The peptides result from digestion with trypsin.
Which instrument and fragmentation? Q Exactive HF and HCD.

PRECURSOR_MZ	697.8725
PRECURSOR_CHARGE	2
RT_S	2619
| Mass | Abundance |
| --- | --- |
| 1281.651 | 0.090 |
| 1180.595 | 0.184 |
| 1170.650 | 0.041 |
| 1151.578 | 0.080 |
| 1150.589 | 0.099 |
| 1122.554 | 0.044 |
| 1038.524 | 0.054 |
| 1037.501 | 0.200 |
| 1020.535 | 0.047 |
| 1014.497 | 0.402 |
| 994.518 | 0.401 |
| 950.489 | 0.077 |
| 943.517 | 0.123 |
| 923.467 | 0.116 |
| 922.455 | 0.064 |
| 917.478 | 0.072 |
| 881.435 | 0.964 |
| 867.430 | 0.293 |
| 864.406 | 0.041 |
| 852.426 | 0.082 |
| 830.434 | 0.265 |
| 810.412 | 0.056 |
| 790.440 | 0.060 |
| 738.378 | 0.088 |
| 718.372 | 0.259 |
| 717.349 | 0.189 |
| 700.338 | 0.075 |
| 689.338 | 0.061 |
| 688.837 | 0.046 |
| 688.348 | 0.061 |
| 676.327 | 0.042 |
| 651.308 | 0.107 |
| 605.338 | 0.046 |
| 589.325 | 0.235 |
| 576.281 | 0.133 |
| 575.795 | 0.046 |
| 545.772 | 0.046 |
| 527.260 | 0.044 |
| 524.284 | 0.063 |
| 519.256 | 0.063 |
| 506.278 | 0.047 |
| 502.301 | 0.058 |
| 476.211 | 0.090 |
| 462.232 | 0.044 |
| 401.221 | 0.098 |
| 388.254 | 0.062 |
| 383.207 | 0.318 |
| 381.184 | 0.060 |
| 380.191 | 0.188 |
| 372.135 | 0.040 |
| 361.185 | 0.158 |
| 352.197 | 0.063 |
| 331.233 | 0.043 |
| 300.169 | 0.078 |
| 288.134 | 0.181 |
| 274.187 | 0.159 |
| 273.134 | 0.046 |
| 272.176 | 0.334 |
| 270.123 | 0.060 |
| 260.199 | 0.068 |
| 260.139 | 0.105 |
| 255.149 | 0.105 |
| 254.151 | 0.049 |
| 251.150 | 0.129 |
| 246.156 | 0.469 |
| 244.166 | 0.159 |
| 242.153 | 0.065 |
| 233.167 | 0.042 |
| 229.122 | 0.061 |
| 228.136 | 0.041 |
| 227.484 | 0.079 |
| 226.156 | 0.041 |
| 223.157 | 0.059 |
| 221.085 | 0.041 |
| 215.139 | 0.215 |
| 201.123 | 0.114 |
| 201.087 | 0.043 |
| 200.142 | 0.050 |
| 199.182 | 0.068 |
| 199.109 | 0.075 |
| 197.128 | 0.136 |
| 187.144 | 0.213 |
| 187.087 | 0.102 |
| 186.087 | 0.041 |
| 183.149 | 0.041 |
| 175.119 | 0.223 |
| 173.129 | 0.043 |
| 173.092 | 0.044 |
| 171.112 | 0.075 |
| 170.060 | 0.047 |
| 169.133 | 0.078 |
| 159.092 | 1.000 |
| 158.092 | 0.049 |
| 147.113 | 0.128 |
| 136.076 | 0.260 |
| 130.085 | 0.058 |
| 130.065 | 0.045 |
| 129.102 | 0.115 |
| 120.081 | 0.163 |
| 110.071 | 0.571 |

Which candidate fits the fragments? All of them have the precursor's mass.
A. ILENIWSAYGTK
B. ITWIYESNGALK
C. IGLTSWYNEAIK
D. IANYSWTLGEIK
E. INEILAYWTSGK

Selected: B, ITWIYESNGALK. Matching b and y ions: 2 for A, 13 for B, 7 for C, 4 for D and 3 for E.

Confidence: very strong, 99%
Peaks accounted for: 129.102 -> y1-H2O, 130.085 -> y1-NH3, 136.076 -> immonium Y, 147.113 -> y1, 159.092 -> immonium W, 187.144 -> a2, 197.128 -> b2-H2O, 215.139 -> b2, 260.199 -> y2, 331.233 -> y3, 383.207 -> b3-H2O, 388.254 -> y4, 401.221 -> b3, 502.301 -> y5, 589.325 -> y6, 718.372 -> y7, 864.406 -> y8-NH3, 881.435 -> y8, 994.518 -> y9, 1180.595 -> y10, 1281.651 -> y11
Further peaks fit a co-eluting peptide: IHTATVDNANLLLQIDNAR [z=3] - 175.119 -> y1, 246.156 -> y2, 251.150 -> b2, 352.197 -> b3, 524.284 -> b5, 738.378 -> b7, 1037.501 -> b10, 1150.589 -> b11